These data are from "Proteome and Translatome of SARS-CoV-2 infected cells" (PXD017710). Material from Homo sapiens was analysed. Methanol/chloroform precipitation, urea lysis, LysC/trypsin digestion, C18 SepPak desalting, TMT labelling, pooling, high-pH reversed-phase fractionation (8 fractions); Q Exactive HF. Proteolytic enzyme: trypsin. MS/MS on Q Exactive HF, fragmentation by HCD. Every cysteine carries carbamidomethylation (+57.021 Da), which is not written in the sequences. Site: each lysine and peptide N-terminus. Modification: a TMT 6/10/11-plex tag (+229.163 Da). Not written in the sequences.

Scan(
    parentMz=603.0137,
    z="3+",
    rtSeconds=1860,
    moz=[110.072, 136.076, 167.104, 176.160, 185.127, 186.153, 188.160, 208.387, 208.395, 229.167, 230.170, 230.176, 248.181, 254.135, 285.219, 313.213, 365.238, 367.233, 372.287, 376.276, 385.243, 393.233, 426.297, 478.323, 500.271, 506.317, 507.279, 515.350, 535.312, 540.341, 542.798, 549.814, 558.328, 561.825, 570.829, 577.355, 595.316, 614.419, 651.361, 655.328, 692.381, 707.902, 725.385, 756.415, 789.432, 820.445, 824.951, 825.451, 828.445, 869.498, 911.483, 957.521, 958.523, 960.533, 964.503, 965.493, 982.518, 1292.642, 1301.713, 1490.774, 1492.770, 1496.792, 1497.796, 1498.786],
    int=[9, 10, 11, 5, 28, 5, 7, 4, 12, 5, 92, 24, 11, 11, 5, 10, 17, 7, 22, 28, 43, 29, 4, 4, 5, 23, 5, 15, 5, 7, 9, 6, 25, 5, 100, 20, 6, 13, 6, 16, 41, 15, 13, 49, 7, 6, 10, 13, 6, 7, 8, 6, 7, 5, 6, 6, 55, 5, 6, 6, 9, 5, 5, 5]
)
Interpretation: YLADQNNQVRK
Estimated probability: 99%
Modified residues: only the fixed ones
Molecular formula: C73[13C]8H133N21[15N]2O23
Monoisotopic mass: 1806.0154 Da
Share of listed intensity explained: 37%
Bonds covered: 6 of 10
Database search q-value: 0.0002
Protein match: Serine/threonine-protein phosphatase 4 regulatory subunit 1 (PPP4R1, Q8TF05)
Residues: 139-149
Taxon: Homo sapiens
Neutral mass: 1806.019 Da
Peak annotations: 376.276 = y1 | 558.328 = y7++ | 1301.713 = y9 | 651.361 = y9++ | 707.902 = y10++ | 393.233 = b1 | 506.317 = b2 | 577.355 = b3 | 692.381 = b4 | 820.445 = b5 | 515.350 = y2-NH3 | 614.419 = y3-NH3 | 549.814 = y7-NH3++ | 365.238 = a1 | 478.323 = a2 | 136.076 = immonium Y | 230.170 = whole tag